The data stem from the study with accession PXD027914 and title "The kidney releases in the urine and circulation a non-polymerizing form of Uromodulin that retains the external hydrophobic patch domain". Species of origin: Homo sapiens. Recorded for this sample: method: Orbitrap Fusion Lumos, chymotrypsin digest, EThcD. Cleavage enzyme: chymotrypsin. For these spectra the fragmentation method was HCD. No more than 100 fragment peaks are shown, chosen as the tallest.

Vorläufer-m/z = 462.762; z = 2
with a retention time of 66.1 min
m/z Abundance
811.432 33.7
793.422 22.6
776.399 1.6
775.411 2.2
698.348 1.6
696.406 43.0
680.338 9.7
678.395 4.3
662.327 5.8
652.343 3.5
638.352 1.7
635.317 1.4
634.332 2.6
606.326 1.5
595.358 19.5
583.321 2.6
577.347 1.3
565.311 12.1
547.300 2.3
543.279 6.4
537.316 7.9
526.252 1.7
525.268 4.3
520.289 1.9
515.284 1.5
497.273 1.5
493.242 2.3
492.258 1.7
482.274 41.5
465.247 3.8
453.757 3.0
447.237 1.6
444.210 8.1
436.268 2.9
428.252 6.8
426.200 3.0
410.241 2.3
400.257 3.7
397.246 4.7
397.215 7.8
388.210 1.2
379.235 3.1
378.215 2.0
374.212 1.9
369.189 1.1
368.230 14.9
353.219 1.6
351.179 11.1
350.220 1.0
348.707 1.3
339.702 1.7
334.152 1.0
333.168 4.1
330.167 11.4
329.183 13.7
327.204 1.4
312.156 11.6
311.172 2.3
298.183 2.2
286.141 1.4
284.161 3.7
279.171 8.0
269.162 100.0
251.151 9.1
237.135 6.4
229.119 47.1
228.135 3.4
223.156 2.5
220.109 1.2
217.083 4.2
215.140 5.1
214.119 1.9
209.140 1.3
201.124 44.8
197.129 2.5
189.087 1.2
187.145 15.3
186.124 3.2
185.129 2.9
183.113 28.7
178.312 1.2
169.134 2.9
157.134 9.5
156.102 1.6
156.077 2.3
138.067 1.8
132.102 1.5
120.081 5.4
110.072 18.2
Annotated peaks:
* 110.072 = H immonium
* 132.102 = y1
* 186.124 = int NV-CO
* 187.145 = int TI-CO
* 189.087 = int DT-CO
* 197.129 = int TI-H2O
* 201.124 = a2
* 209.140 = int VH-CO
* 214.119 = int NV
* 215.140 = int TI
* 217.083 = int DT
* 228.135 = int IN
* 229.119 = b2
* 237.135 = int VH
* 251.151 = y2-H2O
* 269.162 = y2
* 298.183 = y5++
* 311.172 = int TIN-H2O
* 312.156 = b3-H2O
* 327.204 = int INV
* 329.183 = int TIN
* 330.167 = b3
* 339.702 = y6-H2O++
* 348.707 = y6++
* 350.220 = y3-H2O
* 351.179 = int NVH
* 368.230 = y3
* 388.210 = b7-H2O++
* 397.215 = b7++
* 428.252 = int TINV
* 444.210 = int DTIN
* 453.757 = precursor-H2O++
* 465.247 = y4-NH3
* 482.274 = y4
* 595.358 = y5
* 638.352 = b6-H2O
* 678.395 = y6-H2O
* 696.406 = y6
* 775.411 = b7-H2O
* 776.399 = b7-NH3
* 793.422 = b7
* 811.432 = y7
Top hit: LDTINVHL (99%)
PTMs: none
Chemical formula: C41H69N11O13
Calculated monoisotopic mass: 923.5076 Da
Intensity explained: 75%
Bond coverage: 7 of 7
Organism: Homo sapiens
Neutral mass: 923.509 Da
Specificity: one end was not made by the enzyme
Order taken from the database: none